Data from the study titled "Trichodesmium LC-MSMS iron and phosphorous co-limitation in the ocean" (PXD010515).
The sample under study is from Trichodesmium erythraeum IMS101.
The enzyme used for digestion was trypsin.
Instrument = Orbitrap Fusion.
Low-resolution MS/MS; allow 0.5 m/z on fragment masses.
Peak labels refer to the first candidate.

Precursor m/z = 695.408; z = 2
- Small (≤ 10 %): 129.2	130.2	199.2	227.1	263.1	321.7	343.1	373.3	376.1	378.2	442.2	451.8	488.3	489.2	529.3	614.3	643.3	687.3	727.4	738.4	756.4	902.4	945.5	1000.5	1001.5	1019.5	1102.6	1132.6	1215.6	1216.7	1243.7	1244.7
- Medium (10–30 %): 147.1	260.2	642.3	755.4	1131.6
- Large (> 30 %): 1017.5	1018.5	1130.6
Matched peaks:
- 147.1: y1+ +K
- 260.2: y2+ +I
- 373.3: y3+ +L
- 488.3: y4+ +D
- 343.1: b3+ +RAD
- 442.2: b4+ +V
- 529.3: b5+ +S
- 642.3: b6+ +I
- 321.7: b6++
- 755.4: b7+ +L
- 378.2: b7++
- 902.4: b8+ +F
- 451.8: b8++
- 1017.5: b9+ +D
- 1130.6: b10+ +L
- 1243.7: b11+ +I
- 130.2: y1-NH3+
- 1215.6: y11-H2O+
- 738.4: b7-NH3+
- 1000.5: b9-NH3+
- 614.3: a6+
- 727.4: a7+
- 1102.6: a10+
- 643.3: b6+ M+1
- 756.4: b7+ M+1
- 1001.5: b9-NH3+ M+1
- 1018.5: b9+ M+1
- 1131.6: b10+ M+1
- 1244.7: b11+ M+1
Possible sequences:
1) RADVSILFDLIK	firm, 99%
Mods: none
Molecular formula: C64H108N16O18
Calculated mass: 1388.8028 Da
Matched intensity: 88%
Bond coverage: 9 of 11
From protein: GCN5-related N-acetyltransferase (Tery_4425, Q10WG1)
Position in protein: 13-24
Species: Trichodesmium erythraeum
Order not fixed by the main ion series: R1-D3